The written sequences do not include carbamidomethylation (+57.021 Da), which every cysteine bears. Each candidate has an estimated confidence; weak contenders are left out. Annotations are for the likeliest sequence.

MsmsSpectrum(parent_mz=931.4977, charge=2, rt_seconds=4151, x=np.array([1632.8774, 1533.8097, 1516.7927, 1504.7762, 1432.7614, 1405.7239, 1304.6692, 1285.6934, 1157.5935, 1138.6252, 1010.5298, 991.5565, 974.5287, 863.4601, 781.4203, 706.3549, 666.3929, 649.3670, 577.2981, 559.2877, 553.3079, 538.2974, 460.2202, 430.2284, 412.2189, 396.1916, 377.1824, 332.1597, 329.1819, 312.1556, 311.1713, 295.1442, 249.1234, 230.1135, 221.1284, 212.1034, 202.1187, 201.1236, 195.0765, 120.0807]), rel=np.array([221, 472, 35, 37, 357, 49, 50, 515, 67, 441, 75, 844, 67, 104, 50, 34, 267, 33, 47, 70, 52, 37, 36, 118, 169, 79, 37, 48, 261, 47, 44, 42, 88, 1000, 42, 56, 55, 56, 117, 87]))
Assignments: 120.0807 [Imm-F]; 201.1236 [internal-VT]; 202.1187 [a2]; 212.1034 [b2-H2O]; 221.1284 [internal-TF-CO]; 230.1135 [b2]; 249.1234 [internal-TF]; 295.1442 [internal-FF]; 311.1713 [b3-H2O]; 312.1556 [b3-NH3]; 329.1819 [b3]; 396.1916 [internal-TFF]; 412.2189 [b4-H2O]; 430.2284 [b4]; 553.3079 [y4]; 559.2877 [b5-H2O]; 577.2981 [b5]; 649.3670 [y5-NH3]; 666.3929 [y5]; 706.3549 [b6-H2O]; 781.4203 [y6]; 974.5287 [y8-NH3]; 991.5565 [y8]; 1138.6252 [y9]; 1285.6934 [y10]; 1432.7614 [y11]; 1516.7927 [y12-NH3]; 1533.8097 [y12]; 1632.8774 [y13]
Best match: TQVTFFFPLDLSYRK (prob. 0.99)
PTMs: none; Molecular formula: C90H132N20O23; Error: +1.8 ppm; Explained intensity: 90%; Cleavages seen: 9 of 14; From protein: Integrin alpha-M (ITGAM, P11215); Residues: 816-830

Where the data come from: The sample comes from Homo sapiens. Sample conditions: clinical group: histologically normal; time: adult; material: natural killer cells; extract: basic reversed-phase peptide fractionation; method: basic reversed-phase fractionation, LTQ Orbitrap Elite; fraction: 02. The enzyme used for digestion was trypsin. Dissociation method: HCD.